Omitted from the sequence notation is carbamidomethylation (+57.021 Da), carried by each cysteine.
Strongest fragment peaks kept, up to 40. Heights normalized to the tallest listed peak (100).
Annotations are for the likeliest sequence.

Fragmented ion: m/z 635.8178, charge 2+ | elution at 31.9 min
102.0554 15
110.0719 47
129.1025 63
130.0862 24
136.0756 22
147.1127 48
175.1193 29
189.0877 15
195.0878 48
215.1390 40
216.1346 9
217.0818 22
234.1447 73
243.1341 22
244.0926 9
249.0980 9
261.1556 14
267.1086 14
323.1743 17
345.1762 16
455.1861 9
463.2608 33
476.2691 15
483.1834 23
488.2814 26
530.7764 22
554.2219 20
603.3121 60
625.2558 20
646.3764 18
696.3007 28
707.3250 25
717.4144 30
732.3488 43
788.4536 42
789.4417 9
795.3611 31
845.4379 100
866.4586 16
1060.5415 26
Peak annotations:
m/z 147.11: y1 +K
m/z 234.14: y2 +S
m/z 476.27: y4 +LE
m/z 646.38: y6 +AV
m/z 717.41: y7 +A
m/z 788.45: y8 +A
m/z 463.26: y9^2 +H
m/z 217.08: b2 +SE
m/z 483.18: b4 +EH
m/z 554.22: b5 +A
m/z 625.26: b6 +A
m/z 696.30: b7 +A
m/z 795.36: b8 +V
m/z 129.10: y1-H2O
m/z 130.09: y1-NH3
m/z 216.13: y2-H2O
m/z 345.18: y3-H2O
m/z 189.09: a2
m/z 455.19: a4
m/z 215.14: internal LE-CO
m/z 243.13: internal LE
m/z 249.10: internal EH-H2O
m/z 267.11: internal EH
m/z 102.06: E immonium
m/z 110.07: H immonium
Candidate: SEEHAAAVLESK
Confidence: 99%
Mods: none | Error: +0.7 ppm | Observed mass: 1269.621 Da | Order taken from the database: S1-E2, L9-E10

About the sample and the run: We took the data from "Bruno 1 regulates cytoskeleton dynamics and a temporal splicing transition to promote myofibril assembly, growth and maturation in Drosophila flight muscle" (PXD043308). Organism of origin: Drosophila melanogaster. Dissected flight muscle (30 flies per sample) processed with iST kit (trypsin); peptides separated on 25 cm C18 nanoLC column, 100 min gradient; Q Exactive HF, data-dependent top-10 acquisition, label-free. Sample details: material: flight muscle. Enzyme: trypsin. Fragment spectra were generated by HCD and measured on Q Exactive HF.